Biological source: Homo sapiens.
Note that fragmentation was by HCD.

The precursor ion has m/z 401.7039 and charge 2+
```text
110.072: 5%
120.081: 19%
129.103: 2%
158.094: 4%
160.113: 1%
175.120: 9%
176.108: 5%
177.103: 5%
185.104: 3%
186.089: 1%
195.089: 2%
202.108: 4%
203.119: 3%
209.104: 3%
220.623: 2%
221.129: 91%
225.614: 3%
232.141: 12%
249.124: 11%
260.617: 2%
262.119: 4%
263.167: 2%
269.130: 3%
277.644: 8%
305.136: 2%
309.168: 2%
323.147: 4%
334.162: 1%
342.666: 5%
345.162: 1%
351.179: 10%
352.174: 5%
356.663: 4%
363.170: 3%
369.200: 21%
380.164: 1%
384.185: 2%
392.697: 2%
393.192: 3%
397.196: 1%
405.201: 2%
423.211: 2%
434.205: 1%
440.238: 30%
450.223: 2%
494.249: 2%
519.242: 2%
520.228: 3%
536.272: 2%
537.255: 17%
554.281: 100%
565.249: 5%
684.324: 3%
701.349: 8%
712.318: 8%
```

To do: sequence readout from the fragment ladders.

A neutral mass of 801.393 Da follows from the precursor at m/z 401.7039 with charge 2+.

y ions in order from the C-terminus, measured from water plus a proton (19.018):
y1 175.120: +156.102 = R
y2 232.141: +57.021 = G
y3 369.200: +137.059 = H
y4 440.238: +71.038 = A
y5 554.281: +114.043 = N
y6 701.349: +147.068 = F
How far from the last y ion to MH+? 101.05 = T

Stepping through the b ions from the N-terminus, beginning from a proton (1.007):
b2 249.124: +248.117 = a gap, perhaps F + T
b3 363.170: +114.046 = N
b4 434.205: +71.035 = A
(MH+ - H2O) less the final b ion: 350.18 = a gap that this step does not resolve

Match: TFNAHGR, calculated mass 801.388 Da.

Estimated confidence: very high
Peaks accounted for:
554.28: y5
221.13: a2
440.24: y4
369.20: y3
120.08: F immonium
537.26: y5-NH3
232.14: y2
249.12: b2
351.18: y6²⁺
175.12: y1
701.35: y6
277.64: y5²⁺
352.17: y3-NH3
342.67: y6-NH3²⁺
110.07: H immonium
262.12: internal FN
158.09: y1-NH3
323.15: internal NAH
363.17: b3
684.32: y6-NH3
209.10: internal AH
269.13: y5-NH3²⁺
393.19: precursor-NH3²⁺
220.62: y4²⁺
392.70: precursor-H2O²⁺
195.09: internal HG
423.21: y4-NH3
186.09: internal NA
434.21: b4